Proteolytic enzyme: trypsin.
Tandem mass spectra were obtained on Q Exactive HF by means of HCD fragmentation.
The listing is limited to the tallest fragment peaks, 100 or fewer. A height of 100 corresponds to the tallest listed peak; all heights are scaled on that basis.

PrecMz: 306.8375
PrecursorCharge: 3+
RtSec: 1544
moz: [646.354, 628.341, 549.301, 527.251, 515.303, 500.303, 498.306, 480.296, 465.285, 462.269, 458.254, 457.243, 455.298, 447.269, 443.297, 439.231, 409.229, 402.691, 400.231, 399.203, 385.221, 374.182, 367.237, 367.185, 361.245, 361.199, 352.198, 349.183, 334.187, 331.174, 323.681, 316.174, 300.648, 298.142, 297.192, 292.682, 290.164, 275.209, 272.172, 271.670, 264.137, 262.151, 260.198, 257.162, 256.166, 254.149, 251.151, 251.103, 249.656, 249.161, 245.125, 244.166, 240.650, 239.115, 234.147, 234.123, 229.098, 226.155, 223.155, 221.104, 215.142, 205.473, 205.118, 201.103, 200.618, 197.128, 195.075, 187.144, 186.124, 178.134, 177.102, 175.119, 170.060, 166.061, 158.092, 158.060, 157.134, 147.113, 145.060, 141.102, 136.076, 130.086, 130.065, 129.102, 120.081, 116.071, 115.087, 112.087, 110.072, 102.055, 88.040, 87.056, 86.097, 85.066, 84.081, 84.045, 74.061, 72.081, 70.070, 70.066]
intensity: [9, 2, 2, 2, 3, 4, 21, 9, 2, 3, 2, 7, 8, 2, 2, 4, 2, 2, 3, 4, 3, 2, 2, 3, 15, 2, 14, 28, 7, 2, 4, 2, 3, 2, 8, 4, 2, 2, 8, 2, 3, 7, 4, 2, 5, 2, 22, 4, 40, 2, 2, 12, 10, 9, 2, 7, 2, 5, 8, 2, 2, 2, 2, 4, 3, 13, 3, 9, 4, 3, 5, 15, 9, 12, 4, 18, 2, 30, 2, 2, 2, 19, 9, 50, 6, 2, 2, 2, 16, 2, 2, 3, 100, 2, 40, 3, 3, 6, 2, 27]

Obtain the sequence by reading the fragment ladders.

For the precursor at m/z 306.8375 in charge state 3+, the neutral mass is 917.491 Da.

For the y series, read from the C-terminus and start from water plus a proton (19.018):
y1 175.119: +156.101 = R
y2 262.151: +87.032 = S
y3 349.183: +87.032 = S
y4 462.269: +113.086 = L/I
y5 549.301: +87.032 = S
y6 646.354: +97.053 = P
Beyond the last y ion, up to the whole peptide (MH+): 272.14 = a stretch that the mass alone does not identify

b series, N-terminal residue first, counted from a proton (1.007):
b2 145.060: +144.053 = tentatively G + S, order unknown
b? 457.243: +312.183 = perhaps R + R

The complement of y 646.354 lies 128.09 from b 145.060: K

From these steps alone: [144.053]KPSLSSR. Mass does not tell L from I, so L stands for either.

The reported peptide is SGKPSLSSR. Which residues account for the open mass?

144.053: SG, 144.053 by calculation
Its calculated mass is 917.493 Da, and the precursor gives 917.491.

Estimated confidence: very high, 99%
Interpreted peaks: 70.066 [imm. P], 84.081 [imm. K-NH3], 86.097 [imm. L/I], 112.087 [imm. R-NH3], 145.060 [b2], 158.092 [y1-NH3], 175.119 [y1], 245.125 [y2-NH3], 262.151 [y2], 323.681 [y6^2], 331.174 [y3-H2O], 349.183 [y3], 352.198 [b4-H2O], 439.231 [b5-H2O], 457.243 [b5], 462.269 [y4], 549.301 [y5], 628.341 [y6-H2O], 646.354 [y6]